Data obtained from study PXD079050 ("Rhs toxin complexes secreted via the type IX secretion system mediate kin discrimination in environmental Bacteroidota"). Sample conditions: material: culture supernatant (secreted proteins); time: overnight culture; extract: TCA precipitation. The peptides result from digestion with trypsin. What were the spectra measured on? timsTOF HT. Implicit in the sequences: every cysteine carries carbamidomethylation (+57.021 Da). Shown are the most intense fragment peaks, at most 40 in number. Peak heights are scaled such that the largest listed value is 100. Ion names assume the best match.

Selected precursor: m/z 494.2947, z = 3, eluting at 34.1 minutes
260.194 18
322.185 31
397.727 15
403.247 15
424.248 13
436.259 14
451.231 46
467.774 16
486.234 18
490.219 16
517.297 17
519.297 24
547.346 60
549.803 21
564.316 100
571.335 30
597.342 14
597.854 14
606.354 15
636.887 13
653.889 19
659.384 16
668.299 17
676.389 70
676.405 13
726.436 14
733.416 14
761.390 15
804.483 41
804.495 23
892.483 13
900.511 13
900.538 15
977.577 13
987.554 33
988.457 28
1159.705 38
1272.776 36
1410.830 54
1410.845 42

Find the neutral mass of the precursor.
1479.862 Da, obtained as 3 × (m/z − 1.00728).

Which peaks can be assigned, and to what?
260.194 y2 +LK, 547.346 y5 +SSL, 676.389 y6 +E, 804.483 y7 +K, 1159.705 y10 +EII, 1272.776 y11 +L, 636.887 y11 2+, 322.185 b3 +AHL, 451.231 b4 +E, 564.316 b5 +I, 403.247 b7 2+ +IK, 467.774 b8 2+ +E, 900.538 y8-NH3, 571.335 y10-H2O 2+, 659.384 b6-H2O

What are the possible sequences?
AHLEIIKESSLLK [99%]

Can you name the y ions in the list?
y2, y5, y6, y7, y10 and y11.

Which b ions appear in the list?
b3, b4, b5, b7 and b8.

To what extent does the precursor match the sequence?
We calculate m/z 494.2960, so the error is -2.6 ppm.